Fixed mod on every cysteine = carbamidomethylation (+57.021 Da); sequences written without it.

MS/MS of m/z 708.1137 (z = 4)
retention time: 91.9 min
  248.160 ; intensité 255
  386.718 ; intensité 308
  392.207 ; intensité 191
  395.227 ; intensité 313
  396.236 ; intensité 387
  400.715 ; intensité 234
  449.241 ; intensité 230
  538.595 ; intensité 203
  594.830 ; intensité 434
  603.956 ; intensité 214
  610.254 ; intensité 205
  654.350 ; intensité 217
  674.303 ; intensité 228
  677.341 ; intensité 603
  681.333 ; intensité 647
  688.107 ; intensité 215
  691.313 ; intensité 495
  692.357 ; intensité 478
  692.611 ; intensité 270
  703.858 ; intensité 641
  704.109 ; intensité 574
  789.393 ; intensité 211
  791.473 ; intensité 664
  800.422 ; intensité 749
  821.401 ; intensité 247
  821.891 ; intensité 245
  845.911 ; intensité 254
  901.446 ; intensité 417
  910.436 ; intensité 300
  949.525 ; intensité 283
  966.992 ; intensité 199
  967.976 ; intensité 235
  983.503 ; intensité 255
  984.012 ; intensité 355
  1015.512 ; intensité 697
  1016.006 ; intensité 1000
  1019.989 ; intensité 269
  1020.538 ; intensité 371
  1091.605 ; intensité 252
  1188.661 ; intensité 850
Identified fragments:
m/z 248.16: y2
m/z 392.21: b8-NH3 2+
m/z 395.23: y3
m/z 396.24: y7 2+
m/z 400.72: b8 2+
m/z 449.24: b9 2+
m/z 594.83: y12 2+
m/z 603.96: b17 3+
m/z 654.35: y13-H2O 2+
m/z 677.34: y19 3+
m/z 703.86: parent-NH3 4+
m/z 704.11: parent-NH3 4+ M+1
m/z 791.47: y7
m/z 800.42: b8
m/z 821.40: b15 2+
m/z 845.91: y16 2+
m/z 901.45: y17-H2O 2+
m/z 910.44: y17 2+
m/z 949.53: y9
m/z 966.99: y18 2+
m/z 983.50: y19-CH4SO 2+
m/z 984.01: y19-CH4SO 2+ M+1
m/z 1015.51: y19 2+
m/z 1016.01: y19 2+ M+1
m/z 1019.99: b20 2+
m/z 1091.61: y11
m/z 1188.66: y12
Proposed sequence: KGTGKEQAPLEM[Oxidation]SMHPAASAPLSVFTK
Probability: 0.45
Lower-ranked matches: KGTGKEQAPLEMSM[Oxidation]HPAASAPLSVFTK - 0.40
The fragments leave the site open.
Source protein: Transcription initiation factor TFIID subunit 2 (TAF2, Q6P1X5) | Species: Homo sapiens | Observed mass: 2828.426 Da

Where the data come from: The analysed material came from Homo sapiens. The sample: strain: HEK293T; material: cells. For digestion, trypsin was used. Fragmentation | HCD.